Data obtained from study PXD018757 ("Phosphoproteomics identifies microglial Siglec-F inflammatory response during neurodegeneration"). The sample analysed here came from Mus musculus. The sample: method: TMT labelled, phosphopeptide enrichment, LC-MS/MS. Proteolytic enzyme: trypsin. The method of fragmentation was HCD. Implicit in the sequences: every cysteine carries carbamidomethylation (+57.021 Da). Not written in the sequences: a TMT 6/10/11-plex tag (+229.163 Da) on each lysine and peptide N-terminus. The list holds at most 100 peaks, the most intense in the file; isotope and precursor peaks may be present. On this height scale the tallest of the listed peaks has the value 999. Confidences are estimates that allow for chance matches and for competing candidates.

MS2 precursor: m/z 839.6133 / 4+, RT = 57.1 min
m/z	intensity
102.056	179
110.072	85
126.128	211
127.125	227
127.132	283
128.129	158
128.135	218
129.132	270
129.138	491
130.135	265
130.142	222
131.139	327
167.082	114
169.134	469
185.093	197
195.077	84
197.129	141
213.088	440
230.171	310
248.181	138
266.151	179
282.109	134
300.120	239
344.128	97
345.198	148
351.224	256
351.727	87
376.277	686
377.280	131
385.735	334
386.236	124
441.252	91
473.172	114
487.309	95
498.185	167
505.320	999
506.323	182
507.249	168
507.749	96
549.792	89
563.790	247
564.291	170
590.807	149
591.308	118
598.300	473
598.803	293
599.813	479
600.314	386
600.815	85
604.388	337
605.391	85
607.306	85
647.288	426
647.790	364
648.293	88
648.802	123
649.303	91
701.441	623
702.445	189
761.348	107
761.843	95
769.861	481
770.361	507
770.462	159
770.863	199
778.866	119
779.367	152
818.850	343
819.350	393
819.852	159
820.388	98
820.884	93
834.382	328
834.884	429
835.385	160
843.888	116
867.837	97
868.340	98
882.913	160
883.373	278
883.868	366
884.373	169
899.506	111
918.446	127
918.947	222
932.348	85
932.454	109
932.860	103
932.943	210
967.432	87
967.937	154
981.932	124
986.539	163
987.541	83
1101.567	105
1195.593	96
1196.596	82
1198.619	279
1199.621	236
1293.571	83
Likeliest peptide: DENERAS(+79.97)LS(+79.97)PMDEPVPDSES(+79.97)PVEK
Posterior probability: 98%
Mods: phosphorylation on S7, phosphorylation on S9 and phosphorylation on S20; Chemical formula: C125[13C]8H216N31[15N]2O59P3S; Calculated monoisotopic mass: 3354.4059 Da; Intensity explained: 70%; Protein: Microtubule-associated protein 1B (Map1b, P14873); Residues whose order the peaks leave open: E2-D12, E13-V15, P16-S20
Fragment assignments: 505.320 = y2 | 376.277 = y1 | 701.441 = y4 | 129.138 = reporter | 599.813 = y9-H3PO4 2+ | 169.134 = int PV-CO | 213.088 = int PD | 647.288 = b9-H3PO4 2+ | 819.350 = b12-H3PO4 2+ M+1 | 600.314 = y9-H3PO4 2+ M+1 | 883.868 = b13-H3PO4 2+ M+1 | 647.790 = b9-H3PO4 2+ M+1 | 818.850 = b12-H3PO4 2+ | 604.388 = y3 | 385.735 = y5-H3PO4 2+ | 131.139 = reporter | 230.171 = tag ion | 127.132 = reporter | 1198.619 = y9-H3PO4 | 883.373 = b13-H3PO4 2+ | 129.132 = reporter | 130.135 = reporter | 351.224 = y4 2+ | 563.790 = b8-H3PO4 2+ | 300.120 = int PDS | 1199.621 = y9-H3PO4 M+1 | 127.125 = reporter | 130.142 = reporter | 128.135 = reporter | 126.128 = reporter | 185.093 = int PD-CO | 702.445 = y4 M+1 | 506.323 = y2 M+1 | 102.056 = imm E | 564.291 = b8-H3PO4 2+ M+1 | 884.373 = b13-H3PO4 2+ M+2 | 507.249 = b7-H3PO4 2+ | 986.539 = y7-H3PO4 | 819.852 = b12-H3PO4 2+ M+2 | 770.462 = y5-H3PO4 | 128.129 = reporter | 345.198 = b1 | 197.129 = int PV | 282.109 = int PDS-H2O | 377.280 = y1 M+1 | 386.236 = y5-H3PO4 2+ M+1 | 648.802 = y9 2+ | 473.172 = int PMDE | 899.506 = y6-H3PO4 | 1101.567 = y8-H3PO4 | 868.340 = b12 2+ M+1 | 344.128 = int PMD | 867.837 = b12 2+ | 507.749 = b7-H3PO4 2+ M+1 | 487.309 = y2-H2O | 649.303 = y9 2+ M+1 | 648.293 = b9-H3PO4 2+ M+2 | 351.727 = y4 2+ M+1 | 605.391 = y3 M+1 | 600.815 = y9-H3PO4 2+ M+2 | 987.541 = y7-H3PO4 M+1 | 1293.571 = b9-H3PO4